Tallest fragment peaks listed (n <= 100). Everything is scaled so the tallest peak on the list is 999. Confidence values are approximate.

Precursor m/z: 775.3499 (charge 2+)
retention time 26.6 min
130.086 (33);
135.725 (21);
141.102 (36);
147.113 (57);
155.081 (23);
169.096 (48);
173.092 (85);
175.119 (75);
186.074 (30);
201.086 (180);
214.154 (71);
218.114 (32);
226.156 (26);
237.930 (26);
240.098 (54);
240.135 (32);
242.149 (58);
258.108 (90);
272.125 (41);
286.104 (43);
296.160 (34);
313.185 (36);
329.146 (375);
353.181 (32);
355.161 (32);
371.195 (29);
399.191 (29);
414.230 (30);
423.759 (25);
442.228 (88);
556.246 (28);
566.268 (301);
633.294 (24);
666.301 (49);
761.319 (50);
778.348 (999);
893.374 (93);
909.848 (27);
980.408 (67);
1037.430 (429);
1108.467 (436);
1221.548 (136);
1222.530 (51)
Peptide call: AEQLAGSDPDYNNR - 99%
Mods: none | Precursor mass error: +3.1 ppm | Share of listed intensity explained: 84%
Peaks accounted for: 173.09 a2, 175.12 y1, 201.09 b2, 214.15 int. QL-CO, 240.10 int. EQ-H2O, 242.15 int. QL, 258.11 int. EQ, 313.19 int. QLA, 329.15 b3, 353.18 int. EQL-H2O, 371.20 int. EQL, 442.23 b4, 566.27 y4, 666.30 y12-H2O++, 761.32 y6-NH3, 778.35 y6, 893.37 y7, 980.41 y8, 1037.43 y9, 1108.47 y10, 1221.55 y11

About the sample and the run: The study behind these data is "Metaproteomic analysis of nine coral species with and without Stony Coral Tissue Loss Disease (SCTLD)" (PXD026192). Conditions of this sample: organism: Meandrina meandrites; material: coral nubbin (tissue with skeleton). Proteins were subjected to digestion with trypsin. Recorded on Orbitrap Fusion Lumos.